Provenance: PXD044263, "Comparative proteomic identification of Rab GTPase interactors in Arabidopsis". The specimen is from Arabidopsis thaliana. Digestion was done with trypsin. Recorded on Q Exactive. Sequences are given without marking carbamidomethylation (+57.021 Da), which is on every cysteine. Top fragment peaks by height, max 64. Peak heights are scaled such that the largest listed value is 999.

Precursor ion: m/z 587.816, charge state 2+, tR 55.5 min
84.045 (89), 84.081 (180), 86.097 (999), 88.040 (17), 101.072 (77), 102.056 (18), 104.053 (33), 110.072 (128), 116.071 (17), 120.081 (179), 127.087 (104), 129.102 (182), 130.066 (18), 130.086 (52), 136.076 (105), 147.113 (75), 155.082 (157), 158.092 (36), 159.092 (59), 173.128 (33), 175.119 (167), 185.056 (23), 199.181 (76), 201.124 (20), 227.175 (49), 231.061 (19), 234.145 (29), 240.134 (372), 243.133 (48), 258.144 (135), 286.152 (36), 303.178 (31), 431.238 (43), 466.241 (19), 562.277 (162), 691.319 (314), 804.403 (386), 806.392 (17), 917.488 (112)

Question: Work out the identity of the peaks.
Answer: 175.12: y1+, 303.18: y2+, 431.24: y3+, 562.28: y4+, 691.32: y5+, 804.40: y6+, 917.49: y7+, 258.14: b3+, 158.09: y1-NH3+, 286.15: y2-NH3+, 240.13: b3-H2O+, 173.13: internal SL-CO, 199.18: internal LL-CO, 201.12: internal SL, 227.18: internal LL, 243.13: internal LE, 84.05: immonium E-H2O, 86.10: immonium L/I, 101.07: immonium Q, 102.06: immonium E, 104.05: immonium M

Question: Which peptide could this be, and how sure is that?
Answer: GSLLLEMQQR (confidence 99%)